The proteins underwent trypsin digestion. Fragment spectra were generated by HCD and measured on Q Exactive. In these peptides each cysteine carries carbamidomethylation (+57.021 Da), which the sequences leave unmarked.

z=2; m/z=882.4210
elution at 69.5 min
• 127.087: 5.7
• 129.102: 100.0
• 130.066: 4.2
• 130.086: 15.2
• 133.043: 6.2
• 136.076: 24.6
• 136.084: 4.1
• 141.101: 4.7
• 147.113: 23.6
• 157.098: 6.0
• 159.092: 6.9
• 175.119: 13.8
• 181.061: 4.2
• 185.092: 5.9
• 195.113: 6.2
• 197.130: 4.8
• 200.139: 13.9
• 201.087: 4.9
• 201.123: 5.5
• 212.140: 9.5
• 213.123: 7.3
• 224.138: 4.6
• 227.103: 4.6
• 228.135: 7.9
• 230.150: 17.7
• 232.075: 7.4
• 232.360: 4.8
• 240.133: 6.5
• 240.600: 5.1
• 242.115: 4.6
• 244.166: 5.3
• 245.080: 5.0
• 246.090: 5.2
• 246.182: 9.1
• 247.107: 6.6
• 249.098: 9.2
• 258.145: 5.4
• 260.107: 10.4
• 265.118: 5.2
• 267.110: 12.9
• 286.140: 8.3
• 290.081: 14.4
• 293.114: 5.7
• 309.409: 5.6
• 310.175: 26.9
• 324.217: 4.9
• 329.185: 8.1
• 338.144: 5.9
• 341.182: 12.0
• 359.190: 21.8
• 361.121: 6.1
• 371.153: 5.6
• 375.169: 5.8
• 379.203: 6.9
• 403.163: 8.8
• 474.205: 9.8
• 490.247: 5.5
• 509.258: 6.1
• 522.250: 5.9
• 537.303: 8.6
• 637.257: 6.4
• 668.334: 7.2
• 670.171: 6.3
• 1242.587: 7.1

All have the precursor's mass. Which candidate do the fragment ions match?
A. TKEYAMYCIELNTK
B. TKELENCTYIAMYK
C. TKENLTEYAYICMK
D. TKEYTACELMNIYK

D, that is, TKEYTACELMNIYK.

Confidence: firm, 99%
Marked peaks: 147.113 = y1 | 310.175 = y2 | 537.303 = y4 | 668.334 = y5 | 1242.587 = y10 | 230.150 = b2 | 359.190 = b3 | 522.250 = b4 | 129.102 = y1-18 | 130.086 = y1-17 | 212.140 = b2-18 | 213.123 = b2-17 | 341.182 = b3-18 | 403.163 = int CEL | 133.043 = immonium C(cam) | 136.076 = immonium Y